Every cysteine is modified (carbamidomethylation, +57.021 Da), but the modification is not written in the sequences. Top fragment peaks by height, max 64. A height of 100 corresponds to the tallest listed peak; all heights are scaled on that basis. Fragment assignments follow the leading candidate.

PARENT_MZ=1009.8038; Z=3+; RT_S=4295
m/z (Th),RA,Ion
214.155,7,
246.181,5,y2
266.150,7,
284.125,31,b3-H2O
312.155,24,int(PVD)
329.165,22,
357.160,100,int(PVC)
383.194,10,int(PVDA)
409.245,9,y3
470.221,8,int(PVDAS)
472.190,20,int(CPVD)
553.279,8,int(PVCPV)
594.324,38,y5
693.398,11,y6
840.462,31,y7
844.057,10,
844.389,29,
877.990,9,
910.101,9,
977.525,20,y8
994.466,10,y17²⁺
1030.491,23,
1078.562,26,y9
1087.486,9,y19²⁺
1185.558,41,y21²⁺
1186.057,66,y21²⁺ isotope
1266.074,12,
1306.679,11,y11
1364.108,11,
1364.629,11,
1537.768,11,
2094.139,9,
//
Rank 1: DSVPVCPVDASGCFTEEVTHFVGQYVK, probability 90%
Modifications: only the fixed ones
Calculated mass: 3026.3790 Da
Intensity explained: 74%
Bonds covered: 11 of 26
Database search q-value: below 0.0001
Source protein: Isoleucine--tRNA ligase, cytoplasmic (Iars1, Q8BU30)
Species: Mus musculus
Measured neutral mass: 3026.390 Da
Order taken from the database: D1-C6, P7-V8, D9-A10, S11-E16, E17-V18, G23-Q24, V26-K27

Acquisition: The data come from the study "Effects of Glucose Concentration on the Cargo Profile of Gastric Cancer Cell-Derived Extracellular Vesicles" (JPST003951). The material is from Mus musculus. Experimental condition: strain: GAN-KP gastric cancer cells; material: extracellular vesicles from conditioned medium. The sample was digested using trypsin. What were the spectra measured on? Q Exactive.